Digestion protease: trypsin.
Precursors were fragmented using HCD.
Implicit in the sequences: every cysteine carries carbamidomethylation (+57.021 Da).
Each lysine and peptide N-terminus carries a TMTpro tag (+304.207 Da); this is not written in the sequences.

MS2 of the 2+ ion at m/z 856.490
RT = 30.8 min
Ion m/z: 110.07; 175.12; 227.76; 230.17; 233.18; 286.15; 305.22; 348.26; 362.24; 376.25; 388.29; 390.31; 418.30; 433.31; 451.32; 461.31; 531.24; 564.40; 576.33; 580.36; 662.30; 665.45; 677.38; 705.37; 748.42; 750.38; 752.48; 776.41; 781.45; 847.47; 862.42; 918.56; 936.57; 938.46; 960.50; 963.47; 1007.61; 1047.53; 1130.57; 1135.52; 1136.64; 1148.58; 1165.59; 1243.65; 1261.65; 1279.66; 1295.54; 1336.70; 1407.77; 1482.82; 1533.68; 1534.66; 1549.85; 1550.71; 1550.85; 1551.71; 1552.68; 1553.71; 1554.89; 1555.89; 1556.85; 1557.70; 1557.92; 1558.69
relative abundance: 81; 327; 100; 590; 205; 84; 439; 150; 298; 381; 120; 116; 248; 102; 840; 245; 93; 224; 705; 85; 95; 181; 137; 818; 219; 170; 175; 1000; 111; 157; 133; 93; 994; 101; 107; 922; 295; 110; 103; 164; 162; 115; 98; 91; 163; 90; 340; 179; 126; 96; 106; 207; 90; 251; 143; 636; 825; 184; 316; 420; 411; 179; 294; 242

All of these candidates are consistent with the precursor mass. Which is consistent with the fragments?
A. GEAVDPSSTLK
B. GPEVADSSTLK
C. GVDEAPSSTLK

Option C: GVDEAPSSTLK.

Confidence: almost certain
Annotated peaks: 451.32 y1, 564.40 y2, 665.45 y3, 752.48 y4, 936.57 y6, 1007.61 y7, 1136.64 y8, 362.24 b1, 461.31 b2, 576.33 b3, 705.37 b4, 776.41 b5, 960.50 b7, 1047.53 b8, 1148.58 b9, 1261.65 b10, 918.56 y6-H2O, 1130.57 b9-H2O, 1243.65 b10-H2O, 433.31 a2, 677.38 a4, 748.42 a5, 847.47 parent-H2O 2+, 305.22 cleaved tag